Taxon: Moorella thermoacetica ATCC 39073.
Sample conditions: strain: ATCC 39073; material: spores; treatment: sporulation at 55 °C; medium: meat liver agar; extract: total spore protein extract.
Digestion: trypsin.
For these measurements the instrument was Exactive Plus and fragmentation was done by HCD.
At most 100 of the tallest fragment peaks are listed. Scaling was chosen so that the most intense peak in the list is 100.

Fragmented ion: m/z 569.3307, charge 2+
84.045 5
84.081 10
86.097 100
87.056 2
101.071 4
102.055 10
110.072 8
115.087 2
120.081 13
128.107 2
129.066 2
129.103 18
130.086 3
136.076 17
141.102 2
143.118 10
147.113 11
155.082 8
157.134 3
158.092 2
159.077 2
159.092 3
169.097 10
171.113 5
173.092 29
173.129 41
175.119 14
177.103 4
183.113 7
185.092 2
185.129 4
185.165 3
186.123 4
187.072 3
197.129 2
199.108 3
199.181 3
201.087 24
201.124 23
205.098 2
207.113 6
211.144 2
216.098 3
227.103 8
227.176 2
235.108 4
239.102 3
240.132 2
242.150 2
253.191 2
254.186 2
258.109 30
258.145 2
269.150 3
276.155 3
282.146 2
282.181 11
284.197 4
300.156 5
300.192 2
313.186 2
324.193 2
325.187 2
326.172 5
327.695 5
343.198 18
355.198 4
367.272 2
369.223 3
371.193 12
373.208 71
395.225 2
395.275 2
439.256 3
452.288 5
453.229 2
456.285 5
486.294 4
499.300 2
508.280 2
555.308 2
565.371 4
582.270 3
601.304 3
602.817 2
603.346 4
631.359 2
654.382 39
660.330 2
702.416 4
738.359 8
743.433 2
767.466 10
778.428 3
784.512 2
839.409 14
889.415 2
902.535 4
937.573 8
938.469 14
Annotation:
147.113  y1+ +K
276.155  y2+ +E
373.208  y3+ +P
486.294  y4+ +I
654.382  y6+ +PA
327.695  y6++
767.466  y7+ +L
937.573  y9+ +GL
201.087  b2+ +AE
258.109  b3+ +G
371.193  b4+ +L
129.103  y1-H2O+
130.086  y1-NH3+
258.145  y2-H2O+
355.198  y3-H2O+
173.092  a2+
343.198  a4+
141.102  internal PA-CO
143.118  internal GL-CO
157.134  internal AI-CO
159.077  internal EG-CO
169.097  internal PA
171.113  internal GL
185.129  internal AI
187.072  internal EG
199.108  internal PE-CO
199.181  internal LL-CO
211.144  internal LP
227.103  internal PE
227.176  internal LL
282.146  internal EGL-H2O
282.181  internal LPA
284.197  internal GLL
300.156  internal EGL
508.280  internal PAIPE
84.045  imm(E-H2O)
84.081  imm(K-NH3)
86.097  imm(L/I)
102.055  imm(E)
Likeliest peptide: AEGLLPAIPEK 99%
Modified residues: none
Backbone bonds with an ion: 8 of 10
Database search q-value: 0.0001
Neutral mass: 1136.647 Da
Order not shown by the fragments: A1-E2, P6-A7
Probably co-isolated: TVVTGVEMFR (2+), giving y1+ 175.119, b2+ 201.124, b3+ 300.192, y3+ 453.229, y4+ 582.270, y6+ 738.359, y7+ 839.409